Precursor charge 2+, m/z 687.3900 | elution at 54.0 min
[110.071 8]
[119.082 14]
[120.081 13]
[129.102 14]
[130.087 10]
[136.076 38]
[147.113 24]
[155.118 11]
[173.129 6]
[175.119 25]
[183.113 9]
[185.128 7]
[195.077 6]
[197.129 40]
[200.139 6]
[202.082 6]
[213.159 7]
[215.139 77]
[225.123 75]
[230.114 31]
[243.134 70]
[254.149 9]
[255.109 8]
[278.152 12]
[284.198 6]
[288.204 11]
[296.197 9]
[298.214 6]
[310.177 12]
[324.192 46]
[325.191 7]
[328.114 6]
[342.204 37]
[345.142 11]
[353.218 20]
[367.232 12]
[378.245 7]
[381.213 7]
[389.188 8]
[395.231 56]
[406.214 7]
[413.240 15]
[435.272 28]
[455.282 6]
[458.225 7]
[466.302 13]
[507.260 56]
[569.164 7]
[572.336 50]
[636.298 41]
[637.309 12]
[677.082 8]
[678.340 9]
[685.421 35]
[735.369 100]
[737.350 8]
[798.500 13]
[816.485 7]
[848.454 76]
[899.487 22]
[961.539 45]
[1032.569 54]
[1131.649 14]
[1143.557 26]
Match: (+42.01)-SLVALLVETQMK
Estimated probability: 99%
Elemental formula: C61H108N14O19S
Theoretical neutral mass: 1372.7636 Da
Error: +1.4 ppm
Matched intensity: 62%
Backbone bonds with an ion: 10 of 11
Residues whose order the peaks leave open: S1-L2
Identified fragments: 129.102: y1-H2O, 130.087: y1-NH3, 147.113: y1, 185.128: int AL, 213.159: int LV, 215.139: a2, 225.123: b2-H2O, 230.114: int TQ, 243.134: b2, 278.152: y2, 284.198: int LVA, 298.214: int ALL, 324.192: b3-H2O, 342.204: b3, 389.188: y3-NH3, 395.231: b4-H2O, 406.214: y3, 413.240: b4, 458.225: int VETQ, 507.260: y4, 636.298: y5, 735.369: y6, 848.454: y7, 961.539: y8, 1032.569: y9, 1131.649: y10

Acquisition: Sample species: Homo sapiens. enzyme=trypsin. Tandem mass spectra were obtained by HCD.